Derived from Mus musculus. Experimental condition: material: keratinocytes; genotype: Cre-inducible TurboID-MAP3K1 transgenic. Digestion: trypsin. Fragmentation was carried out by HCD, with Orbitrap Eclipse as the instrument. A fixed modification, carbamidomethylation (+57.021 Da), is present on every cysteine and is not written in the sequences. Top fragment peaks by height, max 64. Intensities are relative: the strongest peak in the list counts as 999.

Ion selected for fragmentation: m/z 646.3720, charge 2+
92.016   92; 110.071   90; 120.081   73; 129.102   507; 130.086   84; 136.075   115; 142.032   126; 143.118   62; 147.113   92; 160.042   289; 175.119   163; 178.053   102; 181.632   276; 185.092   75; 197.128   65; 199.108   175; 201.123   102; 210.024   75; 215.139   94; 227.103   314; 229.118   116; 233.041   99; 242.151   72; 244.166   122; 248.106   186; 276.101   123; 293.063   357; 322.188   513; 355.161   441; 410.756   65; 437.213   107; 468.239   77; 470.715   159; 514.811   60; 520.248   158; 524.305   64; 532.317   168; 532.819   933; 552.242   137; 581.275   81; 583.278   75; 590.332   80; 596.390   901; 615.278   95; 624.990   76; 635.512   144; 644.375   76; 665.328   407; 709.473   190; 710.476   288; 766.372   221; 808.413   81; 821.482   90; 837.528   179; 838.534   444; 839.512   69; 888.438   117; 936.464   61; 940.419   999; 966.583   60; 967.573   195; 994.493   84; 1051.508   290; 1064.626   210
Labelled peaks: 147.113 = y1 +K, 244.166 = y2 +P, 596.390 = y5 +PVR, 709.473 = y6 +L, 837.528 = y7 +Q, 966.583 = y8 +E, 532.317 = y9++ +P, 229.118 = b2 +LD, 583.278 = b5 +PEQ, 129.102 = y1-H2O, 130.086 = y1-NH3, 410.756 = y7-NH3++, 201.123 = a2
Likeliest peptide: LDPEQLPVRPK, probability 0.99
Mods: none; Formula: C58H98N16O17; Theoretical neutral mass: 1290.7296 Da; Precursor error: -0.1 ppm; Bonds covered: 7 of 10; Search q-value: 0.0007; Protein: CD2-associated protein (Cd2ap, Q9JLQ0); Protein positions: 447-457; Protein's organism: Mus musculus; Residues whose order the peaks leave open: L1-D2, P7-R9